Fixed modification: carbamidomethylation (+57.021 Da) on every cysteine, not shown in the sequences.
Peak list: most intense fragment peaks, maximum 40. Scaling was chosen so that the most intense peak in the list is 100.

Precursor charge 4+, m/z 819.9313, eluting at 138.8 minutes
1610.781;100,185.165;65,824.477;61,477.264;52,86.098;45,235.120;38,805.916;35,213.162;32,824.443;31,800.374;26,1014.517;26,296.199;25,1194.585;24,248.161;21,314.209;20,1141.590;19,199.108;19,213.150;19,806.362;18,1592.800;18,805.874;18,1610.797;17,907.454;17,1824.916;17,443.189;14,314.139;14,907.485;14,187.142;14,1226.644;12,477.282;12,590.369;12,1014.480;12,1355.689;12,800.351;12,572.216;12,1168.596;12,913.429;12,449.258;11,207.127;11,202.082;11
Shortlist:
1. LVTLPHPGQGPEILDVPTDEENTPHITQTK	0.90
Molecular formula: C144H230N38O49 | Error: +8.8 ppm | Intensity explained: 65% | Bond coverage: 10 of 29
Explained peaks: 86.098 = imm. L/I, 185.165 = a2, 199.108 = int PT, 207.127 = int PH-28, 213.162 = b2, 235.120 = int PH, 248.161 = y2, 296.199 = b3-18, 314.139 = int PTD, 314.209 = b3, 449.258 = int TLPH, 477.264 = y4, 572.216 = int PTDEE, 590.369 = y5, 805.874 = y14^2, 824.477 = y7, 907.485 = y8-18, 1168.596 = y10, 1226.644 = b12, 1592.800 = y14-18, 1610.781 = y14, 1824.916 = y16

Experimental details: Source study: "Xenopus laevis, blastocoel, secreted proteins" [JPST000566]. Species sampled: Xenopus laevis. NanoLC-MS/MS with miniaturized spray columns on Orbitrap Fusion Lumos, TripleTOF 5600 or Q Exactive. The digesting enzyme was trypsin.